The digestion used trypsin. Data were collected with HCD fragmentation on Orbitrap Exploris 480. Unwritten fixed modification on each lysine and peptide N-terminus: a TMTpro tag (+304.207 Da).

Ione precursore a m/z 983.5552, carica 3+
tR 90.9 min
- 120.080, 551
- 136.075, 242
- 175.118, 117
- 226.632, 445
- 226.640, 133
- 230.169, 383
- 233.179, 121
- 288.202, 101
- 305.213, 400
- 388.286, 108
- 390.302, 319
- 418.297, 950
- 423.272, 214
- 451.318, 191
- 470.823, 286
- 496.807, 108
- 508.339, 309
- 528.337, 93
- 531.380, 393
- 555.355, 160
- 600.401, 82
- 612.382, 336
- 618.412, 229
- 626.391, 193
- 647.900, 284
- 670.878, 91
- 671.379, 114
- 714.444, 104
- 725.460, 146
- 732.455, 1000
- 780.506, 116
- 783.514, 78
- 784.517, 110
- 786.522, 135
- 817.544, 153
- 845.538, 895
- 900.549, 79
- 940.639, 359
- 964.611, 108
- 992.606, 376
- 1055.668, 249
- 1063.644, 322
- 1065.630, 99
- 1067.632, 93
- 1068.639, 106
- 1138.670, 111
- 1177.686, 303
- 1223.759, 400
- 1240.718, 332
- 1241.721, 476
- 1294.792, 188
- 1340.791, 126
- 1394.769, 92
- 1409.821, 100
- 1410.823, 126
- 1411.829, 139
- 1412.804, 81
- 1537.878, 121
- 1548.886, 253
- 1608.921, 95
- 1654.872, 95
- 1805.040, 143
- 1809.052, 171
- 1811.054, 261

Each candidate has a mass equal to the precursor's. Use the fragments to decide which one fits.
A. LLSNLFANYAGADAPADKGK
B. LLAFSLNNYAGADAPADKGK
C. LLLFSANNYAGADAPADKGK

It's A: LLSNLFANYAGADAPADKGK. Matched b and y ions: 22 for A, 18 for B and 18 for C.

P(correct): 0.99
Labelled peaks: 120.080 [Imm-F], 136.075 [Imm-Y], 305.213 [intact tag], 390.302 [a1], 418.297 [b1], 451.318 [y1], 470.823 [y3^2+], 508.339 [y2], 528.337 [y4^2+], 531.380 [b2], 600.401 [b3-H2O], 612.382 [y6^2+], 618.412 [b3], 647.900 [y7^2+], 714.444 [b4-H2O], 732.455 [b4], 817.544 [a5], 845.538 [b5], 940.639 [y3], 964.611 [a6], 992.606 [b6], 1055.668 [y4], 1063.644 [b7], 1177.686 [b8], 1223.759 [y6], 1294.792 [y7], 1394.769 [b10-NH3], 1409.821 [y8], 1410.823 [y8 M+1], 1411.829 [y8 M+2], 1537.878 [y10], 1608.921 [y11], 1654.872 [b13]